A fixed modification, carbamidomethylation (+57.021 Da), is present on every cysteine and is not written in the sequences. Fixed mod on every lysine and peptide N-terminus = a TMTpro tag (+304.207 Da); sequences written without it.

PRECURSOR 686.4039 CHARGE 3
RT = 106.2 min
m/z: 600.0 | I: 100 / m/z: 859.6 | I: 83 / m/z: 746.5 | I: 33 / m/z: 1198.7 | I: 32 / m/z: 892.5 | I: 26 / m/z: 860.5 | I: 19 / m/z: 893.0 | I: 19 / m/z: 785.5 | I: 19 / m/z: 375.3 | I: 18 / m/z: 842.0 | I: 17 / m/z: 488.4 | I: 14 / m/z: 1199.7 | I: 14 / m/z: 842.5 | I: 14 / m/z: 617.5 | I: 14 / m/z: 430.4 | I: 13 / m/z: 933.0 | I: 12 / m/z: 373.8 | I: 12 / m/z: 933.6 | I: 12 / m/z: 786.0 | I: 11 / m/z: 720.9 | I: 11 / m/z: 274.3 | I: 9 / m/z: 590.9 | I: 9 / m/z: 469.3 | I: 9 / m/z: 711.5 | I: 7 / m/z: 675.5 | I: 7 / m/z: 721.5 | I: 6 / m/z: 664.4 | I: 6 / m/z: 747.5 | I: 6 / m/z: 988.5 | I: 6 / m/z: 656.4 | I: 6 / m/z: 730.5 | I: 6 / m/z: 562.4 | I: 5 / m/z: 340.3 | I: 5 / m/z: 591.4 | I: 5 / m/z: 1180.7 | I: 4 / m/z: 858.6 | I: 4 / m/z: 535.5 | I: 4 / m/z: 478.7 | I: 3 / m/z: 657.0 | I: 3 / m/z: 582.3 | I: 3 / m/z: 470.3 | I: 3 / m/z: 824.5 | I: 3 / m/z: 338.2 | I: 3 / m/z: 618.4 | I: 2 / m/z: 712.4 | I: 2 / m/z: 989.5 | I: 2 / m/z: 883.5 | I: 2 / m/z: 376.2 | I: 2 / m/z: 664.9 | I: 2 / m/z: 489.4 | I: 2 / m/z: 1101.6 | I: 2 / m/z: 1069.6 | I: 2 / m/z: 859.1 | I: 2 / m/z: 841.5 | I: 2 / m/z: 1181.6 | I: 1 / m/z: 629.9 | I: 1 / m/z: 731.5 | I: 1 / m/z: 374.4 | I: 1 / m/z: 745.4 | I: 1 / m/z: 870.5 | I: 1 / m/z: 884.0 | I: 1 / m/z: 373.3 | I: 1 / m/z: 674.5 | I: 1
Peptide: AADLALPIEELELTVR (90%)
Modified residues: only the fixed ones; Calculated mass: 2056.1741 Da; Cleavages seen: 10 of 15; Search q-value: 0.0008; Protein match: DNA-directed RNA polymerase subunit alpha (rpoA, A0A291QDG2); Taxon: Streptomyces formicae; Peptide ends: one end was not made by the enzyme
Assignments: y(2) (274.3), b(4)++ (338.2), b(5)++ (373.8), y(3) (375.3), y(7)++ or b(6)++ (430.4), y(4) (488.4), y(4) 13C (489.4), b(8)++ (535.5), b(3) (562.4), b(9)-H2O++ or y(10)-H2O++ (590.9), y(10)++ or b(9)++ (600.0), y(5) (617.5), y(5) 13C (618.4), y(11)++ (656.4), b(10)++ (664.4), b(4) (675.5), b(11)++ (720.9), y(6) (730.5), y(6) 13C (731.5), b(5) (746.5), b(5) 13C (747.5), b(12)++ (785.5), y(7) or b(6) (859.6), b(14)++ (892.5), b(15)-H2O++ (933.0), y(8) (988.5), y(8) 13C (989.5), y(9) (1101.6), y(10) or b(9) (1198.7)

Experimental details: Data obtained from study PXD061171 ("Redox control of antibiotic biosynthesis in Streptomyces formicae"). organism=Streptomyces formicae. The sample: material: whole-cell biomass; medium: SFM agar; time: 5 days growth. The proteins underwent trypsin digestion. Peptides were fragmented with CID and the spectra were recorded on Orbitrap Eclipse. Fragments were measured at unit resolution, so match them within 0.5 m/z.